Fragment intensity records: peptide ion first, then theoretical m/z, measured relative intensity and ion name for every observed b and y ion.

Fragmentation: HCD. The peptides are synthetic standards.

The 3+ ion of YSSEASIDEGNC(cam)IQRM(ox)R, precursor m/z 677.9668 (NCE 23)
[175.119, 2] <y(1)>
[251.103, 37] <b(2)>
[338.135, 2] <b(3)>
[467.177, 6] <b(4)>
[525.750, 4] <y(8)++>
[538.214, 4] <b(5)>
[590.271, 8] <y(9)++>
[647.785, 19] <y(10)++>
[704.327, 20] <y(11)++>
[747.843, 54] <y(12)++>
[783.362, 54] <y(13)++>
[847.883, 20] <y(14)++>
[891.399, 100] <y(15)++>
[934.915, 44] <y(16)++>

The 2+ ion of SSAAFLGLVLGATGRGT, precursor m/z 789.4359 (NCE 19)
[317.146, 15] <b(4)>
[390.210, 34] <y(4)>
[464.214, 21] <b(5)>
[491.257, 21] <y(5)>
[562.294, 19] <y(6)>
[577.298, 67] <b(6)>
[619.316, 100] <y(7)>
[631.367, 10] <y(13)++>
[634.320, 16] <b(7)>
[701.396, 19] <b(15)++>
[702.404, 15] <y(15)++>
[732.400, 86] <y(8)>
[747.404, 31] <b(8)>
[831.468, 59] <y(9)>
[846.472, 43] <b(9)>
[944.552, 21] <y(10)>
[959.556, 31] <b(10)>
[1001.574, 76] <y(11)>
[1016.578, 12] <b(11)>
[1087.615, 8] <b(12)>
[1114.658, 28] <y(12)>
[1188.662, 11] <b(13)>
[1261.726, 13] <y(13)>

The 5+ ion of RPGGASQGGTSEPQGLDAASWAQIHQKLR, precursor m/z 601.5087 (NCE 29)
[175.119, 6] <y(1)>
[220.124, 1] <b(5)++>
[254.161, 5] <b(2)>
[263.640, 6] <b(6)++>
[288.203, 3] <y(2)>
[311.183, 1] <b(3)>
[327.670, 14] <b(7)++>
[341.211, 4] <y(5)++>
[356.180, 18] <b(8)++>
[368.204, 3] <b(4)>
[384.691, 8] <b(9)++>
[393.896, 2] <y(9)+++>
[397.753, 3] <y(6)++>
[416.298, 4] <y(3)>
[422.907, 4] <y(10)+++>
[435.215, 11] <b(10)++>
[439.241, 25] <b(5)>
[446.586, 2] <y(11)+++>
[461.783, 5] <y(7)++>
[478.731, 5] <b(11)++>
[497.301, 28] <y(8)++>
[508.607, 2] <y(13)+++>
[526.273, 23] <b(6)>
[543.252, 6] <b(12)++>
[544.357, 7] <y(4)>
[546.302, 2] <y(14)+++>
[590.341, 32] <y(9)++>
[591.779, 5] <b(13)++>
[607.995, 1] <y(16)+++>
[633.857, 80] <y(10)++>
[640.346, 100] <y(17)+++>
[654.332, 22] <b(7)>
[655.808, 3] <b(14)++>
[669.375, 55] <y(11)++>
[681.415, 14] <y(5)>
[683.361, 2] <y(18)+++>
[684.319, 15] <b(15)++>
[704.894, 38] <y(12)++>
[711.353, 7] <b(8)>
[712.371, 3] <y(19)+++>
[762.408, 91] <y(13)++>
[768.375, 10] <b(9)>
[794.500, 5] <y(6)>
[798.374, 2] <b(17)++>
[818.950, 8] <y(14)++>
[833.893, 2] <b(18)++>
[847.460, 47] <y(15)++>
[869.411, 8] <b(19)++>
[869.422, 8] <b(10)>
[911.490, 4] <y(16)++>
[922.558, 5] <y(7)>
[956.454, 3] <b(11)>
[960.016, 34] <y(17)++>
[993.595, 5] <y(8)>
[1024.537, 1] <y(18)++>
[1068.053, 1] <y(19)++>
[1085.497, 11] <b(12)>
[1179.675, 2] <y(9)>
[1266.707, 2] <y(10)>

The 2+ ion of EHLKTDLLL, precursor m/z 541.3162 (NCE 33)
[132.102, 56] <y(1)>
[245.186, 50] <y(2)>
[267.109, 100] <b(2)>
[362.685, 19] <b(6)++>
[380.193, 62] <b(3)>
[419.227, 40] <b(7)++>
[475.769, 6] <b(8)++>
[476.795, 7] <y(8)++>
[508.288, 12] <b(4)>
[609.336, 10] <b(5)>
[702.440, 13] <y(6)>
[724.362, 54] <b(6)>
[815.524, 19] <y(7)>
[837.446, 95] <b(7)>
[950.531, 21] <b(8)>

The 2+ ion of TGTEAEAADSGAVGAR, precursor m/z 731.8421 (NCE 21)
[159.076, 3] <b(2)>
[175.119, 9] <y(1)>
[246.156, 5] <y(2)>
[260.124, 11] <b(3)>
[303.178, 46] <y(3)>
[389.167, 27] <b(4)>
[402.246, 20] <y(4)>
[460.204, 33] <b(5)>
[473.283, 8] <y(5)>
[530.305, 26] <y(6)>
[537.762, 1] <y(12)++>
[589.246, 47] <b(6)>
[602.284, 8] <y(13)++>
[617.337, 38] <y(7)>
[652.807, 15] <y(14)++>
[660.284, 41] <b(7)>
[681.318, 3] <y(15)++>
[731.321, 49] <b(8)>
[803.401, 98] <y(9)>
[846.348, 17] <b(9)>
[874.438, 100] <y(10)>
[933.380, 10] <b(10)>
[990.401, 3] <b(11)>
[1003.480, 68] <y(11)>
[1061.438, 9] <b(12)>
[1074.517, 38] <y(12)>
[1160.507, 14] <b(13)>
[1203.560, 8] <y(13)>
[1217.528, 2] <b(14)>
[1288.565, 2] <b(15)>
[1304.608, 1] <y(14)>

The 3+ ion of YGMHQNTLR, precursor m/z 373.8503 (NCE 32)
[175.119, 46] <y(1)>
[221.092, 2] <b(2)>
[288.203, 16] <y(2)>
[384.709, 83] <y(6)++>
[389.251, 16] <y(3)>
[450.229, 2] <y(7)++>
[478.740, 9] <y(8)++>
[489.191, 3] <b(4)>
[503.294, 47] <y(4)>
[631.352, 100] <y(5)>
[768.411, 34] <y(6)>

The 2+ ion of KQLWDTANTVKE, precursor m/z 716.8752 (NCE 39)
[148.060, 5] <y(1)>
[257.161, 24] <b(2)>
[276.155, 100] <y(2)>
[370.245, 23] <b(3)>
[375.224, 11] <y(3)>
[476.271, 7] <y(4)>
[556.324, 6] <b(4)>
[590.314, 8] <y(5)>
[661.352, 4] <y(6)>
[762.399, 7] <y(7)>
[772.399, 8] <b(6)>
[843.436, 17] <b(7)>
[877.426, 8] <y(8)>
[957.479, 9] <b(8)>
[1058.526, 6] <b(9)>
[1063.505, 7] <y(9)>
[1176.589, 4] <y(10)>

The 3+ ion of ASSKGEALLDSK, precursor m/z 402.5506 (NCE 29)
[147.113, 31] <y(1)>
[159.076, 25] <b(2)>
[231.632, 8] <y(4)++>
[234.145, 100] <y(2)>
[288.174, 6] <y(5)++>
[316.156, 5] <b(7)++>
[349.172, 46] <y(3)>
[462.256, 84] <y(4)>
[480.772, 31] <y(9)++>
[524.288, 45] <y(10)++>
[560.267, 26] <b(6)>
[567.804, 92] <y(11)++>
[575.340, 18] <y(5)>
[631.305, 59] <b(7)>
[646.377, 16] <y(6)>
[744.389, 16] <b(8)>
[832.441, 42] <y(8)>

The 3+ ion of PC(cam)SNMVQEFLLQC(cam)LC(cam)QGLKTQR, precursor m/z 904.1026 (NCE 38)
[175.119, 41] <y(1)>
[303.178, 19] <y(2)>
[345.123, 15] <b(3)>
[404.225, 47] <y(3)>
[459.166, 40] <b(4)>
[495.761, 12] <y(8)++>
[532.320, 39] <y(4)>
[590.206, 63] <b(5)>
[632.318, 9] <y(10)++>
[645.404, 14] <y(5)>
[689.275, 50] <b(6)>
[702.426, 56] <y(6)>
[752.890, 10] <y(12)++>
[809.432, 8] <y(13)++>
[817.333, 13] <b(7)>
[830.484, 39] <y(7)>
[946.376, 34] <b(8)>
[990.515, 100] <y(8)>
[1093.444, 18] <b(9)>
[1103.599, 49] <y(9)>
[1206.528, 13] <b(10)>
[1263.630, 81] <y(10)>
[1391.688, 65] <y(11)>
[1504.772, 47] <y(12)>
[1617.856, 15] <y(13)>
[1764.925, 11] <y(14)>

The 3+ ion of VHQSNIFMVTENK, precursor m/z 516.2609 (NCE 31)
[147.113, 6] <y(1)>
[237.135, 15] <b(2)>
[261.156, 33] <y(2)>
[283.638, 6] <b(5)++>
[295.661, 2] <y(5)++>
[340.180, 5] <b(6)++>
[361.181, 2] <y(6)++>
[365.193, 13] <b(3)>
[390.198, 12] <y(3)>
[413.714, 3] <b(7)++>
[434.715, 3] <y(7)++>
[452.225, 7] <b(4)>
[479.234, 2] <b(8)++>
[491.246, 62] <y(4)>
[566.268, 72] <b(5)>
[590.314, 69] <y(5)>
[679.352, 100] <b(6)>
[721.355, 83] <y(6)>
[826.421, 31] <b(7)>
[868.423, 35] <y(7)>
[957.461, 8] <b(8)>